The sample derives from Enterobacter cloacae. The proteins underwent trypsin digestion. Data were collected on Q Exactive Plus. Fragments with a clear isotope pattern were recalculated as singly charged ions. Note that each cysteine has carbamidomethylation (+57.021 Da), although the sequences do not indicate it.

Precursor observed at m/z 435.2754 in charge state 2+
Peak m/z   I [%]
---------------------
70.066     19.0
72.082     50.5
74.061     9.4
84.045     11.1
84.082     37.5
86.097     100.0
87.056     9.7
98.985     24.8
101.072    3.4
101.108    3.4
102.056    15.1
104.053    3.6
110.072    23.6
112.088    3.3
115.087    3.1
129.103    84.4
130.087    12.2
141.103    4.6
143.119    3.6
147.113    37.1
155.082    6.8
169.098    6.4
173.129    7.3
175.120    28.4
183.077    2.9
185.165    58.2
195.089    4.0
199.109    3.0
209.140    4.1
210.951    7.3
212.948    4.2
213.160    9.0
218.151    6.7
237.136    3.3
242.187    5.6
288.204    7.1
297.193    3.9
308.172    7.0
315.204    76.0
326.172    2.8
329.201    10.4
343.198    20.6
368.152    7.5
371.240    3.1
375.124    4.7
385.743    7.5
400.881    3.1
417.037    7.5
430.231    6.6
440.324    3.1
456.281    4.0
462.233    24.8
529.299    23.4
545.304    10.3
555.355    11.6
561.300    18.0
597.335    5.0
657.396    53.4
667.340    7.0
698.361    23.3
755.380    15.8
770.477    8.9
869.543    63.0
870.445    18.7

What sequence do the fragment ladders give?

For the precursor at m/z 435.2754 in charge state 2+, the neutral mass is 868.536 Da.

We read the y series from the C-terminus, starting from water plus a proton (19.018):
y1 147.113: +128.095 = K
y2 218.151: +71.038 = A
y3 315.204: +97.053 = P
y4 430.231: +115.027 = D
y5 529.299: +99.068 = V
y6 657.396: +128.097 = K
y7 770.477: +113.081 = L/I
Between the last y ion and the whole peptide (MH+): 99.07 = V

The b ions, taken from the N-terminus, build up from a proton (1.007):
b2 213.160: +212.153 = tentatively L/I + V, order unknown
b4 440.324: +227.164 = tentatively K + V, order unknown
b5 555.355: +115.031 = D
The gap from the last b ion to the whole peptide (MH+, less water) is 296.18, which corresponds to a gap of unknown composition

The assignment is VIKVDPAK, and calculation gives its mass as 868.538 Da. These steps cannot tell L from I.

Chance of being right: 99%
Fragment ions: {"70.066": "Imm-P", "72.082": "Imm-V", "84.082": "Imm-K-NH3", "86.097": "Imm-L/I", "101.108": "Imm-K", "129.103": "y1-H2O", "130.087": "y1-NH3", "141.103": "internal PA-CO", "147.113": "y1", "169.098": "internal PA", "185.165": "a2", "213.160": "b2", "218.151": "y2", "242.187": "internal IK", "297.193": "y3-H2O", "315.204": "y3", "329.201": "y6(2+)", "343.198": "internal KVD", "385.743": "y7(2+)", "430.231": "y4", "440.324": "b4", "456.281": "internal IKVD", "529.299": "y5", "555.355": "b5", "657.396": "y6", "770.477": "y7", "869.543": "precursor"}